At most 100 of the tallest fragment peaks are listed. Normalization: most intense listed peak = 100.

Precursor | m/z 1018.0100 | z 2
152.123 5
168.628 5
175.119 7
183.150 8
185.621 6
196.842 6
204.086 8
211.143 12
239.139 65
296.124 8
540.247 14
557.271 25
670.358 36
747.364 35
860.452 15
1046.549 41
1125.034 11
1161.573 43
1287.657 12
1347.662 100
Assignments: 175.119 = y1 | 239.139 = b2-H2O | 557.271 = b5-H2O | 670.358 = b6-H2O | 747.364 = y6 | 860.452 = y7 | 1046.549 = y9 | 1161.573 = y10 | 1347.662 = y11
Proposed sequence: [Acetyl]-LTGFNIWDSVLSNEEIR (0.90)
PTMs: acetylation on the N-terminus
Calculated monoisotopic mass: 2034.0058 Da
Bonds covered: 6 of 16
Protein: Pentraxin-related protein PTX3 (PTX3, P26022)
Protein positions: 333-349
Species: Homo sapiens

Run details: The sample material stems from Homo sapiens. Sample conditions: material: monocyte culture supernatant (secretome); method: SDS-PAGE in-gel digest, nanoLC-MS/MS Q Exactive HCD, label-free. The enzyme used for digestion was trypsin. Fragmentation mode: HCD.